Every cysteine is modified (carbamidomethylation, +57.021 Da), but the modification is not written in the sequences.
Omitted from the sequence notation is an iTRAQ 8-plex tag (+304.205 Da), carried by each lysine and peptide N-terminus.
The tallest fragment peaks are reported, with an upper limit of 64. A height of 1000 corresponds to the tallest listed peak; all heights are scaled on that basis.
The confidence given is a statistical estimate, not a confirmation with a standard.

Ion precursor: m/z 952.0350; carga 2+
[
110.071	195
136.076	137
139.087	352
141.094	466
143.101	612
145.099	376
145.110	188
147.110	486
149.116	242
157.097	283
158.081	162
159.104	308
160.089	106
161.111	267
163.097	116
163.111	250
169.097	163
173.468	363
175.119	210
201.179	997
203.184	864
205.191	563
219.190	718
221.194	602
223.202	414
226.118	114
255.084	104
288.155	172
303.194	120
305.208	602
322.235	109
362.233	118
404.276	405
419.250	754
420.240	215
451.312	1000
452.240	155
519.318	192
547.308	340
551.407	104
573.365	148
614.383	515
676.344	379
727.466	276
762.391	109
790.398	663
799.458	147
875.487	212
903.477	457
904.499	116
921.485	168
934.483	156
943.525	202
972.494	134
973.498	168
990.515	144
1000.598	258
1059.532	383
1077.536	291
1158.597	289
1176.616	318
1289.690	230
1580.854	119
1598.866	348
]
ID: NQENISSVLYK [35%] / NQENLSSVLYK [30%] / NQENISSVIYK [30%]
Measured neutral mass: 1902.055 Da
Assignments, assuming the first:
m/z 136.076: imm(Y)
m/z 288.155: ISS internal
m/z 305.208: cleaved tag
m/z 419.250: b(1)
m/z 451.312: y(1)
m/z 519.318: a(2)
m/z 547.308: b(2)
m/z 614.383: y(2)
m/z 676.344: b(3)
m/z 727.466: y(3)
m/z 790.398: b(4)
m/z 875.487: a(5)
m/z 903.477: b(5)
m/z 943.525: parent-NH3^2
m/z 972.494: b(6)-H2O
m/z 973.498: b(6)-NH3
m/z 990.515: b(6)
m/z 1000.598: y(6)
m/z 1059.532: b(7)-H2O
m/z 1077.536: b(7)
m/z 1158.597: b(8)-H2O
m/z 1176.616: b(8)
m/z 1289.690: b(9)

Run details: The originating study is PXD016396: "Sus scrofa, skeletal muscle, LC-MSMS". Sample organism: Sus scrofa domesticus. Sample conditions: run type: fraction series; strain: Duroc x Landrace x Large White crossbred; material: longissimus dorsi skeletal muscle; multiplexed diets: control (1.31% lysine), lysine deficiency (0.83% lysine), lysine rescue, pooled reference; fraction: 14. Proteins were subjected to digestion with trypsin. Fragmentation was carried out by HCD, with Orbitrap Fusion as the instrument.